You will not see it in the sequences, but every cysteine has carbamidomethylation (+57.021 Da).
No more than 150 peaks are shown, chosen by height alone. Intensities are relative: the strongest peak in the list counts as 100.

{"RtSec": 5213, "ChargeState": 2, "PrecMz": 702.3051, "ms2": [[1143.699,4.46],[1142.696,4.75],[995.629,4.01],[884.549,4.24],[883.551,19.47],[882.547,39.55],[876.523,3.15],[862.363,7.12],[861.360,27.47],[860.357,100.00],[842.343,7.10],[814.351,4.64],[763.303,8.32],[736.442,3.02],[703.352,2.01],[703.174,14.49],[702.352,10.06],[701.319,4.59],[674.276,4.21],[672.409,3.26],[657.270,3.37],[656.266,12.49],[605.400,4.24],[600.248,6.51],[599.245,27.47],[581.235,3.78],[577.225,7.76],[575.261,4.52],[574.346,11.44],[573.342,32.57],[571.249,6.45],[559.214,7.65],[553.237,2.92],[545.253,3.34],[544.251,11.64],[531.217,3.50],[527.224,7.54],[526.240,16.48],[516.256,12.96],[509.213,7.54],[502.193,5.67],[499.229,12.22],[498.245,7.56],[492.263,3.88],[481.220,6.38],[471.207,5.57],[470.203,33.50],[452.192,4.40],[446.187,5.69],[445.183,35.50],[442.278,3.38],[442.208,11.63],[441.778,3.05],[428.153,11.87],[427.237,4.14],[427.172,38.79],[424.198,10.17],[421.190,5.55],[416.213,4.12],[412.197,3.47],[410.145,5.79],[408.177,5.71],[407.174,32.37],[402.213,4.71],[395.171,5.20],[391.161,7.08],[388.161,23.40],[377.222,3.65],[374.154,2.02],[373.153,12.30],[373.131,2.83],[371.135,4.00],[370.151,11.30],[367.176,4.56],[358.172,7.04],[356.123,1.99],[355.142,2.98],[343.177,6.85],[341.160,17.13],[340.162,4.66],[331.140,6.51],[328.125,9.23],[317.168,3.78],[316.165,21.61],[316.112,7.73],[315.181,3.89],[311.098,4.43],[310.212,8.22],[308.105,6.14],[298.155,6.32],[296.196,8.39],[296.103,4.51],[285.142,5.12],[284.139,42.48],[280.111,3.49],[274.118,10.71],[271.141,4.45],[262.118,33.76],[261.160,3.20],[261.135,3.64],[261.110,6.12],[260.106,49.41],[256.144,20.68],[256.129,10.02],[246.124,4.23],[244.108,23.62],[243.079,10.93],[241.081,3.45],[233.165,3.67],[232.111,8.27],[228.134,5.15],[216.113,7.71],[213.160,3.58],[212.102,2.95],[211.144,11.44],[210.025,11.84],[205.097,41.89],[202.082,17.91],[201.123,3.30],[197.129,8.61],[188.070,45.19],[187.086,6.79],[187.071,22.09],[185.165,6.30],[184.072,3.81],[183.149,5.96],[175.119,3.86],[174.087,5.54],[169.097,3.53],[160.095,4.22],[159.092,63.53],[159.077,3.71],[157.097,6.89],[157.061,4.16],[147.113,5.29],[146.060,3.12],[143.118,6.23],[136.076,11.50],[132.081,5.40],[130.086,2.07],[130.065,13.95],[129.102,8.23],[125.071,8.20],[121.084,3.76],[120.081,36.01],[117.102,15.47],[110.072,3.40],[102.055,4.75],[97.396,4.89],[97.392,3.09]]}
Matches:
1) NSWGVPWGEEGW | 0.99
Modifications: none | Molecular formula: C66H82N16O19 | Intensity explained: 44% | Bond coverage: 9 of 11 | Measured neutral mass: 1402.596 Da | Specificity: one end was not made by the enzyme
Matched peaks:
102.055  imm E
159.092  imm W
160.095  imm W M+1
174.087  a2
184.072  b2-H2O
187.086  y1-H2O
202.082  b2
205.097  y1
244.108  y2-H2O
262.118  y2
316.112  int. GEE
331.140  int. SWG
341.160  int. PWG
343.177  int. WGV
370.151  b3-H2O
371.135  b3-NH3
373.153  y3-H2O
374.154  y3-H2O M+1
388.161  b3
391.161  y3
427.172  b4-H2O
428.153  b4-NH3
445.183  b4
446.187  b4 M+1
470.203  int. PWGE
471.207  int. PWGE M+1
502.193  y4-H2O
516.256  a5
526.240  b5-H2O
527.224  b5-NH3
544.251  b5
545.253  b5 M+1
559.214  y5-H2O
577.225  y5
599.245  int. PWGEE
600.248  int. PWGEE M+1
656.266  int. PWGEEG
657.270  int. PWGEEG M+1
763.303  y6
842.343  y7-H2O
860.357  y7
861.360  y7 M+1
862.363  y7 M+2

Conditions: Sample origin: Porites lobata. The sample: material: coral fragment; extract: host S9 post-mitochondrial protein fraction, tryptic digest. Protease: trypsin. How were the spectra acquired? On Q Exactive, using HCD.